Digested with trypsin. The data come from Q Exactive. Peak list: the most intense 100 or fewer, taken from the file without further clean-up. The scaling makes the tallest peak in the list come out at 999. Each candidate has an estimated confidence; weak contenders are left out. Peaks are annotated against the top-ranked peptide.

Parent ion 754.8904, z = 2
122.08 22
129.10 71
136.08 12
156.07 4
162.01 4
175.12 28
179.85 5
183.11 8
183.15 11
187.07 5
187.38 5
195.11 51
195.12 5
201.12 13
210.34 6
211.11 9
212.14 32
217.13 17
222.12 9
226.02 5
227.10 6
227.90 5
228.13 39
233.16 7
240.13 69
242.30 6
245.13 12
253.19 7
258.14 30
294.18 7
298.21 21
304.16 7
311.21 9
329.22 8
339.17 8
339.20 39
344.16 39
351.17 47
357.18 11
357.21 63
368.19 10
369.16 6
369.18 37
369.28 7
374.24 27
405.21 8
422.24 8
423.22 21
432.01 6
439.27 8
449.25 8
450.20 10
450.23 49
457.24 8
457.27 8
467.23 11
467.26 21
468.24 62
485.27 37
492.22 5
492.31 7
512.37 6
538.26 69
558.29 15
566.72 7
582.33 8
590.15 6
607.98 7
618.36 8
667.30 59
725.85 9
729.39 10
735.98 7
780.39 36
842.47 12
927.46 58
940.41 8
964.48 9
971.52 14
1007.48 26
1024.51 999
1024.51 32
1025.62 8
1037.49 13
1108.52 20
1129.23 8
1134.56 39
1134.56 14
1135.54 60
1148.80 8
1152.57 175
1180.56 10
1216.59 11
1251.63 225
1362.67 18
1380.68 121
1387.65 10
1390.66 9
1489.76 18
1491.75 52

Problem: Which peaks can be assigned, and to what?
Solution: 175.12 [y(1)+]; 304.16 [y(2)+]; 467.23 [y(3)+]; 538.26 [y(4)+]; 667.30 [y(5)+]; 780.39 [y(6)+]; 927.46 [y(7)+]; 1024.51 [y(8)+]; 1152.57 [y(9)+]; 1251.63 [y(10)+]; 1380.68 [y(11)+]; 258.14 [b(2)+]; 357.21 [b(3)+]; 485.27 [b(4)+]; 582.33 [b(5)+]; 729.39 [b(6)+]; 842.47 [b(7)+]; 971.52 [b(8)+]; 1007.48 [y(8)-NH3+]; 1134.56 [y(9)-H2O+]; 1135.54 [y(9)-NH3+]; 1362.67 [y(11)-H2O+]; 240.13 [b(2)-H2O+]; 339.20 [b(3)-H2O+]; 467.26 [b(4)-H2O+]; 468.24 [b(4)-NH3+]; 329.22 [a(3)+]; 457.27 [a(4)+]; 217.13 [internal PF-CO]; 228.13 [internal VQ]; 245.13 [internal PF]; 339.17 [internal EVQ-H2O]; 357.18 [internal EVQ]; 558.29 [internal PFIEA]; 136.08 [Imm-Y]

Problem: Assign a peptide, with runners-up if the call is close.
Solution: KEVQPFIEAYER, 0.99

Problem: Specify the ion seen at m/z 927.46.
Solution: The ion at m/z 927.46 is y(7)+, corresponding to the last 7 residues (FIEAYER), charge 1+.

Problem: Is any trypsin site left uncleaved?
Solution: 1: after K1.

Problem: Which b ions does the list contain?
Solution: b2, b3, b4, b5, b6, b7 and b8.

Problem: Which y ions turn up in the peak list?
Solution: y1, y2, y3, y4, y5, y6, y7, y8, y9, y10 and y11.